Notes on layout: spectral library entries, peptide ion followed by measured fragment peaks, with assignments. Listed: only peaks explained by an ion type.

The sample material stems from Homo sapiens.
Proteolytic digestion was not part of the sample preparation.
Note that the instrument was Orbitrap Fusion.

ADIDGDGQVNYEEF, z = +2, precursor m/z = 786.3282
102.054 19 imm(E)
120.080 50 imm(F)
136.075 39 imm(Y)
159.076 4 a2+
166.086 79 y1+
186.087 7 int. GQ
187.071 16 b2+
201.123 5 int. DI-CO
214.118 6 int. VN
229.118 12 int. DI
241.081 11 int. EE-H2O
250.118 14 int. NY-CO
259.092 22 int. EE
265.117 10 int. YE-CO
277.118 100 y2-H2O+
278.111 24 int. NY
293.112 19 int. YE
295.128 10 y2+
300.156 6 b3+
301.113 4 int. DGQ
344.146 4 int. DID
358.135 6 int. GDGQ
401.166 6 int. DIDG
406.161 5 y3-H2O+
407.155 25 int. NYE
415.181 14 b4+
422.156 15 int. YEE
536.196 14 int. NYEE
569.219 22 b6-H2O+
587.230 21 b6+
701.271 7 y5+
754.300 12 b8-H2O+
772.308 35 b8+
853.368 13 b9-H2O+
871.377 33 b9+
967.406 9 b10-H2O+
985.416 23 b10+
1131.457 6 b11-NH3+
1148.479 16 b11+
Posterior probability: 0.99